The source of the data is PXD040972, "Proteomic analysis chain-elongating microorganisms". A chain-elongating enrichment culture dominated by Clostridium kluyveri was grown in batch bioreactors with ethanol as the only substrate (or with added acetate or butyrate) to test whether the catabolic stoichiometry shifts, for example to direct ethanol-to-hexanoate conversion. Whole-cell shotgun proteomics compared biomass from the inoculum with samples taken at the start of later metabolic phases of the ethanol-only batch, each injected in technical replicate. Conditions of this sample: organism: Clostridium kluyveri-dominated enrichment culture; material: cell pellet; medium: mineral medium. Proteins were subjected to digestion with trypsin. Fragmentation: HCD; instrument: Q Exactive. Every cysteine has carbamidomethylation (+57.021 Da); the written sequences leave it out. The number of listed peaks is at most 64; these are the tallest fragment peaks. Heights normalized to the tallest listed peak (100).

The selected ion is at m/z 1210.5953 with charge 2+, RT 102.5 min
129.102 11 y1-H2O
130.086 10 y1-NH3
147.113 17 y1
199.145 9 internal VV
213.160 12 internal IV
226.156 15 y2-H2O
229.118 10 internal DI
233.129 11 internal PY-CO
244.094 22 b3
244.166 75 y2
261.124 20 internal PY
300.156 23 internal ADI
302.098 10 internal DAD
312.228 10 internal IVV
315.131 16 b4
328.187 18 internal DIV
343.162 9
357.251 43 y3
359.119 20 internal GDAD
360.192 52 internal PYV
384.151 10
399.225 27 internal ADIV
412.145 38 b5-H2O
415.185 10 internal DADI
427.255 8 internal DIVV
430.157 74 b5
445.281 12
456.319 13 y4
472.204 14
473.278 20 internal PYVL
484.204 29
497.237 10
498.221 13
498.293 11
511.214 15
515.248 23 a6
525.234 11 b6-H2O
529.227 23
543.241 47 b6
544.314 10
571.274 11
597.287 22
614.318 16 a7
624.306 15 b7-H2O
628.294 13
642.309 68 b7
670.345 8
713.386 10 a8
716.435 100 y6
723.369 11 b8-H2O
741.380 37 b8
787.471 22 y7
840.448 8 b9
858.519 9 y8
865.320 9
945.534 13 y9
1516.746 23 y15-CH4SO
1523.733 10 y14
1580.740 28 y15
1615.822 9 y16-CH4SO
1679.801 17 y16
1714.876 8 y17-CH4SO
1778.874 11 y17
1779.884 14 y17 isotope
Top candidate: AGDADIVVVGGM[+15.9949]ENMSAAPYVLPK, 0.50; alternatively AGDADIVVVGGMENM[+15.9949]SAAPYVLPK, 0.45